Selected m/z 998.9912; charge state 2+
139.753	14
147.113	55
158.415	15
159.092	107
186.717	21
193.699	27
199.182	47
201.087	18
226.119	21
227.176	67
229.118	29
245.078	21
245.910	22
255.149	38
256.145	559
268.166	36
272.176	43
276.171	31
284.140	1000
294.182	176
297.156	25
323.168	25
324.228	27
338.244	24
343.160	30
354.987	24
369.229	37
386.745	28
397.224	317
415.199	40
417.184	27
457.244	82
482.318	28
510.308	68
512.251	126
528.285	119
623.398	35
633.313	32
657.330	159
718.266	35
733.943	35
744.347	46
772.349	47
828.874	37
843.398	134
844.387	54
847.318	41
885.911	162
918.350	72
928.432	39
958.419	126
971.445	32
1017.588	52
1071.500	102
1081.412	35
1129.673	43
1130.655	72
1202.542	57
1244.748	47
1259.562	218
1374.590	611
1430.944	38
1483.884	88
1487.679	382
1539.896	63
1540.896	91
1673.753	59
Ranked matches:
1. LLPWLDGMLDADEAYFK	0.99
PTMs: none
Calculated mass: 1995.9652 Da
Error: +1.3 ppm
Source protein: Fructose-bisphosphate aldolase (FUG_LOCUS55383, A0A2H3FZY5)
Protein's organism: Gibberella zeae
Stretches of unproven order: none
Annotation: 147.11 [y1], 159.09 [imm W], 199.18 [a2], 201.09 [internal-EA], 227.18 [b2], 229.12 [internal-LD], 245.08 [internal-DE], 256.15 [internal-PW-CO], 276.17 [y2-H2O], 284.14 [internal-PW], 294.18 [y2], 324.23 [b3], 397.22 [internal-LPW], 415.20 [internal-WLD], 417.18 [internal-LDGM], 457.24 [y3], 510.31 [b4], 512.25 [internal-PWLD], 528.29 [y4], 623.40 [b5], 657.33 [y5], 744.35 [y13++], 772.35 [y6], 828.87 [y14-NH3++], 843.40 [y7], 885.91 [y15++], 958.42 [y8], 1071.50 [y9], 1202.54 [y10], 1259.56 [y11], 1374.59 [y12], 1487.68 [y13], 1673.75 [y14]

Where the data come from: The sample comes from Fusarium graminearum. The sample: extract: stress granule-enriched fraction. Protease: trypsin. Instrument: Q Exactive.